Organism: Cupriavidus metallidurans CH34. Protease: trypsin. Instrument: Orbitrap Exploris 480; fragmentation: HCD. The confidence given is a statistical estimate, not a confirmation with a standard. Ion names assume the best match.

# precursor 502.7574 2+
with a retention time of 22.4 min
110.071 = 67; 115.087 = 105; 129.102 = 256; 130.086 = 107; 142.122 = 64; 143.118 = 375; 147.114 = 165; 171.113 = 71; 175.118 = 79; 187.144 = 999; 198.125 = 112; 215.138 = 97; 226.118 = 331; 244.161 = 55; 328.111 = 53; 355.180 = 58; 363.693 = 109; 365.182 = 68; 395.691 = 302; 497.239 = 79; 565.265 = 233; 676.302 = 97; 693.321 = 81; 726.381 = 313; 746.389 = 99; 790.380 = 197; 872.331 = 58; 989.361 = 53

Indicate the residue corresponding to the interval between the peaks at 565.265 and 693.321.
The residue mass of glutamine (Q) is 128.059, which matches the gap of 128.056.

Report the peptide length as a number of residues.
It contains 9 residues.

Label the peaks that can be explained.
147.114: y1+
365.182: y3+
565.265: y5+
693.321: y6+
790.380: y7+
395.691: y7++
215.138: b2+
129.102: y1-H2O+
130.086: y1-NH3+
676.302: y6-NH3+
726.381: y7-CH4SO+
363.693: y7-CH4SO++
187.144: a2+
198.125: int(PQ-CO)
226.118: int(PQ)

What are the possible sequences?
TIPQAEAM(ox)K (confidence 99%)